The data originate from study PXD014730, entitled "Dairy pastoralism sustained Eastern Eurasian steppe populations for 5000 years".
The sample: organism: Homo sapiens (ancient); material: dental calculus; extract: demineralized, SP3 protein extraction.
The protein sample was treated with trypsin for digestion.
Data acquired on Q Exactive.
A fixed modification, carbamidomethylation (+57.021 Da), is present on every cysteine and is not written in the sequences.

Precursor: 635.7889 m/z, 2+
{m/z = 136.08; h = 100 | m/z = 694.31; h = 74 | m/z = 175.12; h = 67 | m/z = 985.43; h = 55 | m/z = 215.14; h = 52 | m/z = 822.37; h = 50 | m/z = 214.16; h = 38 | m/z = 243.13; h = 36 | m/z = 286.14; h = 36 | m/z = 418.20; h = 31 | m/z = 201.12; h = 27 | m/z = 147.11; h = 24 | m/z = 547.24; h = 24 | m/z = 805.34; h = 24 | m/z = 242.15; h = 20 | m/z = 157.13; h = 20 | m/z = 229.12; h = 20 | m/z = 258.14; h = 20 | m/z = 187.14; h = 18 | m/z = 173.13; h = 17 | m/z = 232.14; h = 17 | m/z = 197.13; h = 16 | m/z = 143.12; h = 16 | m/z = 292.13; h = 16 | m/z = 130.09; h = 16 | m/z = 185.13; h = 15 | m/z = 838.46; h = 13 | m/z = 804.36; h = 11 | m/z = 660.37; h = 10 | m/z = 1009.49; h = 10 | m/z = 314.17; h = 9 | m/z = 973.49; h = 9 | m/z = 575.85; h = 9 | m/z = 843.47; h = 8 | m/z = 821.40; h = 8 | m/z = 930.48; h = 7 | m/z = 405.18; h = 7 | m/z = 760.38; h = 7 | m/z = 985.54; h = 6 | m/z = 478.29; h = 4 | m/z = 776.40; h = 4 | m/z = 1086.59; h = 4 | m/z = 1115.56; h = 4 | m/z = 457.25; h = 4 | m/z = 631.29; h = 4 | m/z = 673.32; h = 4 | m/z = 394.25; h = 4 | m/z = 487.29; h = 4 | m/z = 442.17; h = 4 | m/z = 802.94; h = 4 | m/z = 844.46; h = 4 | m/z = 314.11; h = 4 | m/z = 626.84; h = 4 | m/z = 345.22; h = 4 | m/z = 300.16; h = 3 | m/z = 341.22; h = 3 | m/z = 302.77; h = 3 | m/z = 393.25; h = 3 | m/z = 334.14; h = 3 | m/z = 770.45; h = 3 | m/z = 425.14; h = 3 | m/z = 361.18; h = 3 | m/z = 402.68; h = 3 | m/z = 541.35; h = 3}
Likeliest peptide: DGLYQFEGEGR
Certainty: 0.99
Modifications: none
Elemental formula: C55H79N15O20
Monoisotopic mass: 1269.5626 Da
Error: +0.5 ppm
Order not fixed by the main ion series: D1-L3
Assignments:
{m/z = 136.08; h = 100; assignment = imm. Y | m/z = 694.31; h = 74; assignment = y6 | m/z = 175.12; h = 67; assignment = y1 | m/z = 985.43; h = 55; assignment = y8 | m/z = 215.14; h = 52; assignment = ? | m/z = 822.37; h = 50; assignment = y7 | m/z = 214.16; h = 38; assignment = ? | m/z = 243.13; h = 36; assignment = ? | m/z = 286.14; h = 36; assignment = b3 | m/z = 418.20; h = 31; assignment = y4 | m/z = 201.12; h = 27; assignment = ? | m/z = 147.11; h = 24; assignment = ? | m/z = 547.24; h = 24; assignment = y5 | m/z = 805.34; h = 24; assignment = y7-NH3 | m/z = 242.15; h = 20; assignment = ? | m/z = 157.13; h = 20; assignment = ? | m/z = 229.12; h = 20; assignment = ? | m/z = 258.14; h = 20; assignment = a3 | m/z = 187.14; h = 18; assignment = ? | m/z = 173.13; h = 17; assignment = ? | m/z = 232.14; h = 17; assignment = y2 | m/z = 197.13; h = 16; assignment = ? | m/z = 143.12; h = 16; assignment = ? | m/z = 292.13; h = 16; assignment = int(YQ) | m/z = 130.09; h = 16; assignment = ? | m/z = 185.13; h = 15; assignment = ? | m/z = 838.46; h = 13; assignment = ? | m/z = 804.36; h = 11; assignment = y7-H2O | m/z = 660.37; h = 10; assignment = ? | m/z = 1009.49; h = 10; assignment = ? | m/z = 314.17; h = 9; assignment = ? | m/z = 973.49; h = 9; assignment = ? | m/z = 575.85; h = 9; assignment = ? | m/z = 843.47; h = 8; assignment = ? | m/z = 821.40; h = 8; assignment = ? | m/z = 930.48; h = 7; assignment = ? | m/z = 405.18; h = 7; assignment = int(QFE) | m/z = 760.38; h = 7; assignment = ? | m/z = 985.54; h = 6; assignment = ? | m/z = 478.29; h = 4; assignment = ? | m/z = 776.40; h = 4; assignment = ? | m/z = 1086.59; h = 4; assignment = ? | m/z = 1115.56; h = 4; assignment = ? | m/z = 457.25; h = 4; assignment = ? | m/z = 631.29; h = 4; assignment = ? | m/z = 673.32; h = 4; assignment = ? | m/z = 394.25; h = 4; assignment = ? | m/z = 487.29; h = 4; assignment = ? | m/z = 442.17; h = 4; assignment = ? | m/z = 802.94; h = 4; assignment = ? | m/z = 844.46; h = 4; assignment = ? | m/z = 314.11; h = 4; assignment = ? | m/z = 626.84; h = 4; assignment = ? | m/z = 345.22; h = 4; assignment = ? | m/z = 300.16; h = 3; assignment = ? | m/z = 341.22; h = 3; assignment = ? | m/z = 302.77; h = 3; assignment = ? | m/z = 393.25; h = 3; assignment = ? | m/z = 334.14; h = 3; assignment = int(FEG) | m/z = 770.45; h = 3; assignment = ? | m/z = 425.14; h = 3; assignment = ? | m/z = 361.18; h = 3; assignment = y3 | m/z = 402.68; h = 3; assignment = y7-H2O²⁺ | m/z = 541.35; h = 3; assignment = ?}